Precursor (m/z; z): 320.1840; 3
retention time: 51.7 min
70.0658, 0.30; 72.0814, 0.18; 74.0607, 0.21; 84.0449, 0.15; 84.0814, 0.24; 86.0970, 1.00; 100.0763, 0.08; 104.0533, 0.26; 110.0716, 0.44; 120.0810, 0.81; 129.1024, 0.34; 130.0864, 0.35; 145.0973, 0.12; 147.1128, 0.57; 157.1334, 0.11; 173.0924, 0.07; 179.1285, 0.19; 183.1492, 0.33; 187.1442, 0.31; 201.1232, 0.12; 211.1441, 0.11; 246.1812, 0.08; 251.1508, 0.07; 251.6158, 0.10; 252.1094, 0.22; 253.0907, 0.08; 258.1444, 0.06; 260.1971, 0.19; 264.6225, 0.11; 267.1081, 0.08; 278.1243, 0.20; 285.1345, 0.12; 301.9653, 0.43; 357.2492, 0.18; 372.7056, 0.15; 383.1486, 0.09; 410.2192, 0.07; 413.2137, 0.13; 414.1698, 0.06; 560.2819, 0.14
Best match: LATLFHEK 90%
Monoisotopic mass: 957.5284 Da
Error: +1.9 ppm
Matched intensity: 56%
Protein match: NEDD8-activating enzyme E1 regulatory subunit (ula-1, Q18217)
Protein positions: 337-344
Species: Caenorhabditis elegans
What each peak is:
86.0970: immonium L/I
120.0810: immonium F
147.1128: y1
110.0716: immonium H
130.0864: y1-NH3
129.1024: y1-H2O
84.0814: immonium K-NH3
74.0607: y1(2+)
84.0449: immonium E-H2O
560.2819: y4
413.2137: y3
285.1345: FH internal
145.0973: AT-CO internal
157.1334: a2
267.1081: HE internal
173.0924: AT internal
258.1444: y2-H2O

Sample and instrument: Species in the dataset: Caenorhabditis elegans and Homo sapiens. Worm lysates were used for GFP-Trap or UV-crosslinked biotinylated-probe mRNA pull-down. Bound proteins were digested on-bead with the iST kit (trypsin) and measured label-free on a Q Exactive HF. Enzyme used for proteolysis: trypsin. The instrument in this experiment was Q Exactive HF; ions were fragmented by HCD.